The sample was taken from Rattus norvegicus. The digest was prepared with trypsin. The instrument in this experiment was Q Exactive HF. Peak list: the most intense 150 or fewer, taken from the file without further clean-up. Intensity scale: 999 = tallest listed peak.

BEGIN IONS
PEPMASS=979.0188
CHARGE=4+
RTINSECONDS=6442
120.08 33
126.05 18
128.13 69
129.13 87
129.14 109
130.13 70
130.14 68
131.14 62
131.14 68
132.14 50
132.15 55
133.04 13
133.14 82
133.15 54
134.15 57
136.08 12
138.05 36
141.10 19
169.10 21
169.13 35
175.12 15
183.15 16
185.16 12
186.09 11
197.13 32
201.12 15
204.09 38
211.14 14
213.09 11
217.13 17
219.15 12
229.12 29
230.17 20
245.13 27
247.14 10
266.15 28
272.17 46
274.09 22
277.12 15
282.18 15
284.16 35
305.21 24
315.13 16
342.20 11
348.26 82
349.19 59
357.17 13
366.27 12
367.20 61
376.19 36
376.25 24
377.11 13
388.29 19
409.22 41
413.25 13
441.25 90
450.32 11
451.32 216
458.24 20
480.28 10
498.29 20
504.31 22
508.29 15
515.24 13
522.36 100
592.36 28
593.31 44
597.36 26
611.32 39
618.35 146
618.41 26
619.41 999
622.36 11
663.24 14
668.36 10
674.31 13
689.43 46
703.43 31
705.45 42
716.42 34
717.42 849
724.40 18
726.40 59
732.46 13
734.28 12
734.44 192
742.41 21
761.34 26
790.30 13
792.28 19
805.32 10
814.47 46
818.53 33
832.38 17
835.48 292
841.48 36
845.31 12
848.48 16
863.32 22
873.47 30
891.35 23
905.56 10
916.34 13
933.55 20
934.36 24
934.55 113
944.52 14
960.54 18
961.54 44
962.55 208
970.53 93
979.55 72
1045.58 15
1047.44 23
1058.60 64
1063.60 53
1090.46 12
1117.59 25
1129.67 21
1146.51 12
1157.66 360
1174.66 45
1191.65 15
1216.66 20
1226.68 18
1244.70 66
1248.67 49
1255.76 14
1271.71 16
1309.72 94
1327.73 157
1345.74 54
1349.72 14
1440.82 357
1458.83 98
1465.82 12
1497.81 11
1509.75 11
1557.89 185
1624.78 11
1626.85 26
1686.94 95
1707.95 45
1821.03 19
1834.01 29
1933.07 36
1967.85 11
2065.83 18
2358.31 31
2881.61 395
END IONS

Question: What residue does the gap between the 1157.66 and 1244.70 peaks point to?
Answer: With a residue mass of 87.03, serine (S) matches the gap of 87.04.

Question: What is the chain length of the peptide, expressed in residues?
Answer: Residues: 31.

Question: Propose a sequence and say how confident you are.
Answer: {"[TMTpro]-AQNVPFPVSTLVEFVIAATDC[Carbamidomethyl]TGQEVTDPAK[TMTpro]": "confident, 99%"}

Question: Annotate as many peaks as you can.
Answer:
ion	m/z
y1	451.32
y2	522.36
y3	619.41
y4	734.44
y5	835.48
y6	934.55
y7	1063.60
y8	1191.65
y9	1248.67
y10	1349.72
y11	1509.75
y12	1624.78
b1	376.25
b2	504.31
b3	618.35
b4	717.42
b5	814.47
b6	961.54
b7	1058.60
b8	1157.66
b9	1244.70
b10	1345.74
b11	1458.83
b12	1557.89
b13	1686.94
b14	1834.01
b15	1933.07
y4-H2O	716.42
y7-H2O	1045.58
b6-NH3	944.52
b9-H2O	1226.68
b10-H2O	1327.73
b11-H2O	1440.82
a1	348.26
a4	689.43
a6	933.55
a8	1129.67
internal-PA-CO	141.10
internal-PA	169.10
internal-VP-CO	169.13
internal-GQ	186.09
internal-VP	197.13
internal-VT	201.12
internal-DP	213.09
internal-PF-CO	217.13
internal-FV-CO	219.15
internal-VE	229.12
internal-PF	245.13
internal-FV	247.14
internal-PVS-H2O	266.15
internal-EF	277.12
internal-PVS	284.16
internal-GQE	315.13
internal-LVE	342.20
internal-QEV	357.17
internal-VEF	376.19
internal-TDC[Carbamidomethyl]	377.11
internal-VPFP	441.25
internal-NVPF	458.24
internal-PVSTL	498.29
internal-PVSTLV	597.36
F immonium	120.08
C(cam) immonium	133.04
tag ion	305.21
reporter	128.13
reporter	129.13
reporter	129.14
reporter	130.13
reporter	130.14
reporter	131.14
reporter	131.14
reporter	132.14
reporter	132.15
reporter	133.14
reporter	133.15
reporter	134.15

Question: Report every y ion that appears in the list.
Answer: y1, y2, y3, y4, y5, y6, y7, y8, y9, y10, y11 and y12.